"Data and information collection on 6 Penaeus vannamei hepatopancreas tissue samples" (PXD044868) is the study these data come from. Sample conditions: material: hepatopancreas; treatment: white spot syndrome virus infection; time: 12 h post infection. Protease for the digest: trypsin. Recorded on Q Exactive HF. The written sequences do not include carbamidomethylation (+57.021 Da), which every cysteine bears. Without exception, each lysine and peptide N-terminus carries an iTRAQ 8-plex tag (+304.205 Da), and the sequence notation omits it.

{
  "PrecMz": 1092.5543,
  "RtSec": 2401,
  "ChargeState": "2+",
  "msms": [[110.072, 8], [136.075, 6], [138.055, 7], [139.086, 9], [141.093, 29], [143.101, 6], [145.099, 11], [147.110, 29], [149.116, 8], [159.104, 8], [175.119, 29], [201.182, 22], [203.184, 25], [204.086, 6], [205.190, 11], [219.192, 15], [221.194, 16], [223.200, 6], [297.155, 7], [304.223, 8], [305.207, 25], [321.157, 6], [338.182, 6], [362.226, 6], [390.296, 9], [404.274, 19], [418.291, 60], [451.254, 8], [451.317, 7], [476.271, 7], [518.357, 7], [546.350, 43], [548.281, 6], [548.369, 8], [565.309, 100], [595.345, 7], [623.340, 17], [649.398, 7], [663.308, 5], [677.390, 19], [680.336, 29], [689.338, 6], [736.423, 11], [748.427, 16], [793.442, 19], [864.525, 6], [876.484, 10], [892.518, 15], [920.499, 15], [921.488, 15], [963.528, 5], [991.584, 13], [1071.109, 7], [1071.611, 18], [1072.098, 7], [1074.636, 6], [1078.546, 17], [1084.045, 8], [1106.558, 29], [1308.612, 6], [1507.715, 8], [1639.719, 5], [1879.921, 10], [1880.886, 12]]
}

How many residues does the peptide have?
16 amino acid residues.

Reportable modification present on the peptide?
Reportable modification: yes; deamidation on N12.

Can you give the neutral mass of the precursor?
Mass (neutral) 2183.094 Da, computed as (m/z − 1.00728) × 2.

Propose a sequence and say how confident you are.
LQMAQSDANQIN(deam)NLYR 99%

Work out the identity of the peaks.
136.08 = Y immonium | 175.12 = y1 | 321.16 = y2-NH3 | 338.18 = y2 | 390.30 = a1 | 418.29 = b1 | 518.36 = a2 | 546.35 = b2 | 548.28 = y4-NH3 | 565.31 = y4 | 649.40 = a3 | 663.31 = y5-NH3 | 677.39 = b3 | 680.34 = y5 | 748.43 = b4 | 876.48 = b5 | 921.49 = y7 | 963.53 = b6 | 1078.55 = b7 | 1084.05 = prec-NH3++ | 1106.56 = y9 | 1308.61 = y11 | 1507.72 = y13

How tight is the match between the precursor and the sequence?
The m/z calculates to 1092.5547, so the error is -0.3 ppm.

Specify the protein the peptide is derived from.
Metalloendopeptidase (C7M84_020533, A0A3R7P5D9), residues 236 to 251 (other genes whose proteins hold it: 1).

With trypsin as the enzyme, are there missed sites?
No site was missed.

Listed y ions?
y1, y2, y4, y5, y7, y9, y11 and y13.